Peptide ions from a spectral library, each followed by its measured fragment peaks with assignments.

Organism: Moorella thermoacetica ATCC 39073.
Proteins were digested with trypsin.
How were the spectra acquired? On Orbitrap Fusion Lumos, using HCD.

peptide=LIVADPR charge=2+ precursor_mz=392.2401
#1 110.072, 43
#2 120.081, 190
#3 129.103, 218
#4 130.087, 92
#5 136.076, 137
#6 143.118, 32
#7 147.113, 140
#8 153.103, 38
#9 155.082, 27
#10 158.093, 64 <y1-17>
#11 169.134, 377
#12 171.113, 219
#13 173.128, 27
#14 175.119, 302 <y1>
#15 178.249, 62
#16 181.097, 28
#17 183.149, 55
#18 185.165, 111
#19 197.129, 186
#20 199.108, 115
#21 199.181, 310 <a2>
#22 201.123, 35
#23 212.102, 28
#24 213.160, 68
#25 216.098, 29
#26 226.120, 29
#27 227.176, 85 <b2>
#28 230.078, 49
#29 232.140, 53
#30 233.165, 71
#31 244.094, 41
#32 245.125, 101
#33 255.145, 50 <y2-17>
#34 260.197, 40
#35 261.157, 30
#36 262.151, 87
#37 268.109, 32
#38 272.172, 873 <y2>
#39 280.166, 33
#40 285.135, 179
#41 298.177, 75
#42 310.214, 50
#43 317.219, 59
#44 342.724, 179
#45 358.211, 69
#46 374.190, 55
#47 375.236, 336
#48 396.152, 31
#49 414.178, 84
#50 432.246, 31
#51 488.320, 999
#52 497.215, 38
#53 515.225, 48
#54 529.263, 40
#55 546.289, 36
#56 557.303, 91 <y5>
#57 572.304, 31
#58 573.311, 40
#59 587.388, 816
#60 597.375, 27
#61 670.381, 39
#62 671.351, 48
#63 672.350, 60
#64 684.441, 194
Probability: 85%

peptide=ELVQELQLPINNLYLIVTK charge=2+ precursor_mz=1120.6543
#1 129.103, 144 <y1-18>
#2 130.066, 199
#3 136.076, 183 <immonium Y>
#4 147.113, 248 <y1>
#5 155.082, 471
#6 159.092, 358
#7 197.129, 155
#8 215.139, 326 <a2>
#9 225.124, 143 <b2-18>
#10 228.135, 375
#11 230.130, 390
#12 240.171, 155
#13 242.150, 212
#14 243.134, 504 <b2>
#15 248.161, 229 <y2>
#16 251.151, 585
#17 258.123, 803
#18 260.197, 215
#19 268.166, 335
#20 324.193, 204 <b3-18>
#21 325.188, 234 <int(PIN)>
#22 341.219, 183 <int(LVQ)>
#23 347.230, 285 <y3>
#24 351.203, 276
#25 353.182, 198 <int(QEL-18)>
#26 354.166, 239
#27 357.179, 297 <int(VQE)>
#28 364.235, 255
#29 369.214, 216
#30 371.193, 480 <int(QEL)>
#31 439.229, 245 <int(PINN)>
#32 446.278, 168
#33 452.251, 182 <b4-18>
#34 460.314, 185 <y4>
#35 470.262, 289 <b4>
#36 482.225, 191
#37 535.289, 186
#38 552.315, 506 <int(PINNL)>
#39 573.397, 212 <y5>
#40 581.294, 328 <b5-18>
#41 595.312, 142
#42 599.305, 335 <b5>
#43 609.342, 248
#44 698.353, 225
#45 712.392, 205 <b6>
#46 715.380, 387 <int(PINNLY)>
#47 724.365, 170
#48 736.462, 233 <y6>
#49 811.437, 372
#50 828.463, 401
#51 853.412, 152
#52 924.520, 189
#53 941.548, 328 <y16-17^2>
#54 942.498, 269
#55 966.495, 159
#56 1040.617, 152
#57 1167.614, 160
#58 1287.771, 999 <y11>
#59 1351.694, 173
#60 1352.696, 276
#61 1400.853, 249 <y12>
#62 1515.764, 181
#63 1616.805, 219
#64 1883.973, 154
Probability: 90%
Other candidates: ELQVELQLPINNLYLIVTK, 5%

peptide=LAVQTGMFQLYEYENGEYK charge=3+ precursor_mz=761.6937
#1 110.072, 301
#2 120.081, 444 <immonium F>
#3 129.103, 257 <y1-18>
#4 130.087, 128 <y1-17>
#5 136.076, 999 <immonium Y>
#6 143.118, 262
#7 147.113, 158 <y1>
#8 155.082, 175
#9 157.134, 122 <a2>
#10 159.092, 98
#11 169.098, 115
#12 171.114, 120
#13 175.119, 333
#14 178.249, 671
#15 185.129, 136 <b2>
#16 187.145, 100
#17 197.129, 156
#18 201.124, 155
#19 215.140, 93
#20 225.123, 96
#21 226.119, 181
#22 228.136, 136
#23 242.151, 503
#24 249.161, 133
#25 254.151, 220
#26 265.119, 108
#27 276.135, 125
#28 284.198, 110 <b3>
#29 285.157, 98
#30 293.114, 146
#31 298.142, 110
#32 310.177, 185 <y2>
#33 369.178, 187
#34 378.204, 118
#35 496.241, 130 <y4>
#36 517.779, 113
#37 525.252, 142
#38 531.292, 149
#39 547.291, 229
#40 553.308, 97 <b6-17>
#41 565.249, 104
#42 610.288, 152 <y5>
#43 646.320, 91
#44 661.306, 107
#45 686.280, 93
#46 701.369, 204 <b7>
#47 708.311, 150
#48 721.327, 91 <y6-18>
#49 730.824, 97
#50 739.334, 276 <y6>
#51 744.374, 169
#52 752.370, 120
#53 753.394, 116
#54 902.389, 424 <y7>
#55 949.470, 93
#56 971.466, 190
#57 976.488, 132 <b9>
#58 1002.602, 188
#59 1013.437, 105 <y8-18>
#60 1031.428, 257 <y8>
#61 1105.590, 106
#62 1194.500, 299 <y9>
#63 1227.720, 214
#64 1244.551, 98
Probability: 99%

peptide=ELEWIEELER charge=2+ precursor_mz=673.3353
#1 110.072, 153
#2 120.081, 177
#3 129.103, 94
#4 136.076, 148
#5 155.081, 97
#6 157.134, 86
#7 158.093, 90 <y1-17>
#8 159.092, 454 <immonium W>
#9 173.128, 127
#10 175.119, 389 <y1>
#11 178.250, 188
#12 183.149, 217
#13 186.088, 85
#14 187.144, 318
#15 197.129, 467
#16 201.124, 130
#17 211.144, 269
#18 215.139, 882 <a2>
#19 225.124, 160 <b2-18>
#20 232.141, 94
#21 233.165, 107
#22 243.134, 291 <b2>
#23 260.198, 98
#24 263.138, 274
#25 272.176, 98
#26 282.181, 195
#27 288.203, 169
#28 298.116, 82
#29 299.173, 133
#30 304.161, 79 <y2>
#31 310.213, 198
#32 316.129, 108 <int(EW)>
#33 318.095, 78
#34 326.171, 82
#35 354.167, 82 <b3-18>
#36 372.178, 207 <b3>
#37 413.277, 521
#38 417.246, 147 <y3>
#39 442.277, 147
#40 512.254, 98
#41 540.245, 131 <b4-18>
#42 546.292, 255 <y4>
#43 657.320, 105 <y5-18>
#44 666.610, 89
#45 675.332, 961 <y5>
#46 692.419, 132
#47 729.859, 120
#48 780.380, 111
#49 788.416, 999 <y6>
#50 801.452, 109
#51 830.495, 258
#52 831.495, 292
#53 900.521, 133
#54 945.519, 320
#55 946.519, 523
#56 974.495, 835 <y7>
#57 1016.557, 291
#58 1017.556, 586
#59 1047.588, 235
#60 1083.578, 123
#61 1085.412, 86
#62 1103.538, 562 <y8>
#63 1129.636, 120
#64 1130.644, 262
Probability: 99%

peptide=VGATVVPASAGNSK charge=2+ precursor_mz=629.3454
#1 110.071, 39
#2 129.102, 73 <a2>
#3 130.086, 18 <y1-17>
#4 147.113, 58 <y1>
#5 157.097, 73 <b2>
#6 171.149, 40 <int(VV-28)>
#7 173.129, 57 <int(TV-28)>
#8 175.119, 80
#9 178.237, 125
#10 178.257, 159
#11 183.113, 60 <int(TV-18)>
#12 195.086, 29
#13 199.144, 36 <int(VV)>
#14 201.123, 54 <int(TV)>
#15 201.374, 20
#16 212.103, 61 <int(GAT-18)>
#17 223.309, 18
#18 228.135, 59 <b3>
#19 230.114, 71 <int(GAT)>
#20 240.135, 24
#21 254.150, 64
#22 256.127, 25
#23 258.144, 22
#24 271.176, 20
#25 272.172, 136
#26 276.151, 32
#27 278.336, 19
#28 282.182, 43
#29 283.176, 59
#30 294.156, 30
#31 301.189, 26 <a4>
#32 311.172, 249 <b4-18>
#33 327.208, 23
#34 329.182, 154 <b4>
#35 339.203, 53
#36 344.888, 21
#37 348.189, 49 <y3>
#38 365.220, 46
#39 366.189, 52 <y8^2>
#40 382.245, 61
#41 383.230, 67
#42 400.258, 86 <a5>
#43 405.212, 88 <y4>
#44 410.239, 224 <b5-18>
#45 428.251, 121 <b5>
#46 438.274, 32
#47 462.247, 37
#48 464.289, 36
#49 476.245, 56 <y5>
#50 480.263, 22
#51 498.232, 55 <int(PASAGN)>
#52 509.308, 44 <b6-18>
#53 563.282, 97 <y6>
#54 585.242, 24
#55 597.287, 26
#56 611.305, 32
#57 634.318, 56 <y7>
#58 713.360, 76 <y8-18>
#59 714.347, 60 <y8-17>
#60 731.368, 999 <y8>
#61 813.414, 25 <y9-17>
#62 830.436, 310 <y9>
#63 929.508, 96 <y10>
#64 1030.553, 60 <y11>
Probability: 99%

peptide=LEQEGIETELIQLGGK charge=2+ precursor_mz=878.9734
#1 110.072, 330
#2 120.081, 127
#3 129.103, 999 <y1-18>
#4 136.076, 189
#5 143.118, 245
#6 147.113, 166 <y1>
#7 175.119, 222
#8 178.238, 205
#9 178.258, 164
#10 204.135, 320 <y2>
#11 212.104, 128
#12 215.139, 532 <a2>
#13 230.114, 130 <int(EQ-28)>
#14 230.150, 405
#15 240.098, 465 <int(EQ-18)>
#16 240.134, 144
#17 241.083, 159
#18 242.113, 146
#19 242.151, 134 <int(IQ)>
#20 243.134, 510 <b2>
#21 258.109, 545 <int(EQ)>
#22 261.156, 681 <y3>
#23 286.140, 302
#24 300.155, 210 <int(EGI)>
#25 315.130, 283 <int(QEG)>
#26 341.190, 473
#27 344.184, 215 <int(IET)>
#28 359.193, 503
#29 360.141, 166 <int(ETE)>
#30 371.193, 342 <b3>
#31 374.240, 703 <y4>
#32 383.192, 413
#33 411.188, 319
#34 455.216, 176
#35 473.221, 199 <int(IETE)>
#36 484.287, 317
#37 485.274, 542 <y5-17>
#38 502.299, 686 <y5>
#39 512.238, 128
#40 539.249, 144 <b5-18>
#41 541.279, 254
#42 557.259, 157 <b5>
#43 568.302, 176
#44 586.312, 155
#45 615.387, 424 <y6>
#46 625.323, 182
#47 643.331, 146
#48 654.361, 190
#49 728.468, 339 <y7>
#50 748.905, 232 <y14-18^2>
#51 857.510, 167 <y8>
#52 868.908, 141
#53 869.412, 227
#54 958.561, 433 <y9>
#55 978.513, 496
#56 1069.582, 150 <y10-18>
#57 1087.599, 635 <y10>
#58 1130.543, 128
#59 1133.566, 139
#60 1139.040, 151
#61 1200.677, 150 <y11>
#62 1257.702, 422 <y12>
#63 1386.746, 152 <y13>
#64 1387.757, 199 <y13 isotope>
Probability: 99%